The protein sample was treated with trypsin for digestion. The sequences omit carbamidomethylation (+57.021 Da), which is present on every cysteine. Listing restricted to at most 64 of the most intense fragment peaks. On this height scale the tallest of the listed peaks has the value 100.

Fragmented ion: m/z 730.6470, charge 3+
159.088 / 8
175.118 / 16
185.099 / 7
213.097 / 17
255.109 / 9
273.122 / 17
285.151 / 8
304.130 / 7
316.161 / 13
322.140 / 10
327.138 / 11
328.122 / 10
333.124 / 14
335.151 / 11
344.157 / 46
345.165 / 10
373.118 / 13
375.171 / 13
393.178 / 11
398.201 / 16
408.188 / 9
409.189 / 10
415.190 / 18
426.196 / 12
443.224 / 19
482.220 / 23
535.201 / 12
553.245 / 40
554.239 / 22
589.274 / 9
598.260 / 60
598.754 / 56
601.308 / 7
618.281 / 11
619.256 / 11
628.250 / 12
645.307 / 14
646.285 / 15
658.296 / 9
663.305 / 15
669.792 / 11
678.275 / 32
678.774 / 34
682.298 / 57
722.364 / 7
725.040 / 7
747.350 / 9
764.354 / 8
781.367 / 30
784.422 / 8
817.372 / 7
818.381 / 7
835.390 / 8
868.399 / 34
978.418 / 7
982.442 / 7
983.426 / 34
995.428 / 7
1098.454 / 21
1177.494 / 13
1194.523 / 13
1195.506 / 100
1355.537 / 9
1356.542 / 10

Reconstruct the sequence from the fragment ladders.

The precursor ion (m/z 730.6470, charge 3+) has a neutral mass of 2188.919 Da.

Reading the y ions from the C-terminus, with water plus a proton (19.018) as the start:
y1 175.118: +156.100 = R
y2 335.151: +160.033 = C(+57.02)
y3 482.220: +147.069 = F
y4 553.245: +71.025 = A
y5 682.298: +129.053 = E
y6 781.367: +99.069 = V
y7 868.399: +87.032 = S
y8 983.426: +115.027 = possibly D
y9 1098.454: +115.028 = D
y10 1195.506: +97.052 = P
y11 1355.537: +160.031 = C(+57.02)
Last y ion to MH+: 834.39 = residues not identified by this step

The b series is read from the N-terminus and starts from a proton (1.007):
b? 273.122: +272.115 = residues not identified by this step
b? 344.157: +71.035 = A
b? 443.224: +99.067 = V
b? 663.305: +220.081 = a mass that would fit G + Y
b? 764.354: +101.049 = T
b? 835.390: +71.036 = A
b? 995.428: +160.038 = C(+57.02)

Together the steps give (272.115 Da)AV(220.081 Da)TACPD(115.027 Da)SVEAFCR, with each open stretch written as its mass.

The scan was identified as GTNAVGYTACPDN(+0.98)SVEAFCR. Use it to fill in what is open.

GTN weighs 272.112, for the gap of 272.115.
GY weighs 220.085, for the gap of 220.081.
N(+0.98) weighs 115.027, for the gap of 115.027.
The peptide's calculated mass is 2188.915 Da.

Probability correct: 98%
Fragment assignments:
y1: 175.12
b3-H2O: 255.11
b3: 273.12
int(GYT-H2O): 304.13
a4: 316.16
int(GYT): 322.14
int(TAC): 333.12
y2: 335.15
b4: 344.16
int(CPD): 373.12
int(GYTA): 393.18
b5-NH3: 426.20
b5: 443.22
y3: 482.22
y4: 553.25
y10++: 598.26
b7-H2O: 645.31
b7-NH3: 646.29
b7: 663.31
y11++: 678.28
y11++ M+1: 678.77
y5: 682.30
b8: 764.35
y6: 781.37
b9-H2O: 817.37
b9-NH3: 818.38
b9: 835.39
y7: 868.40
b10-NH3: 978.42
y8: 983.43
b10: 995.43
y9: 1098.45
y10-H2O: 1177.49
y10: 1195.51
y11: 1355.54
y11 M+1: 1356.54